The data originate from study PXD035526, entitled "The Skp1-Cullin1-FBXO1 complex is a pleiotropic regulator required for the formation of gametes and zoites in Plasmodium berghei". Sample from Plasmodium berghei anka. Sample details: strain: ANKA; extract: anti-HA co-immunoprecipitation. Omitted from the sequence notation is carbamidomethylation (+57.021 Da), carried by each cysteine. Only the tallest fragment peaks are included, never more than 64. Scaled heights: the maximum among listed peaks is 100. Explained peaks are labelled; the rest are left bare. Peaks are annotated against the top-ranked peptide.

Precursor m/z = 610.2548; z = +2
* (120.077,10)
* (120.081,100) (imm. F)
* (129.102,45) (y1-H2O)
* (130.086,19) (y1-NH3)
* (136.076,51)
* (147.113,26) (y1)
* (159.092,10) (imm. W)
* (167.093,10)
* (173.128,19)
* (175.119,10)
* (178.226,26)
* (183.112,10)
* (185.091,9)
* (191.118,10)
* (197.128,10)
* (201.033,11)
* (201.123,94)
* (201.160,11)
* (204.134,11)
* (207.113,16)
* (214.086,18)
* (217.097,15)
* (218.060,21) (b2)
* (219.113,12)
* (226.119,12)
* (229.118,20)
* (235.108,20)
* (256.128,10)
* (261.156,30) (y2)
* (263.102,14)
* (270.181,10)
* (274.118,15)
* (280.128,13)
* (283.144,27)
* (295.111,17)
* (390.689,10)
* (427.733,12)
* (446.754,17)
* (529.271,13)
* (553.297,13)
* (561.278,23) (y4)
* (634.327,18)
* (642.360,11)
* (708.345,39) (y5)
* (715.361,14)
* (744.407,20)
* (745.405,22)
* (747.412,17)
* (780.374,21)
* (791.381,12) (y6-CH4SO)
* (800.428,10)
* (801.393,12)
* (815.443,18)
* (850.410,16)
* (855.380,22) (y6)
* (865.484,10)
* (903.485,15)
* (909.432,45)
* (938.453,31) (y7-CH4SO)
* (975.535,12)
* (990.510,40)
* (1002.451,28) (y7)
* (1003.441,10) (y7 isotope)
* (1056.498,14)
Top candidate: GCFM(+15.99)FNWNK
ID confidence: confident, 99%
Could also be: none
PTMs: oxidation on M4
Precursor mass error: +0.0 ppm
Intensity explained: 32%
Backbone bonds with an ion: 6 of 8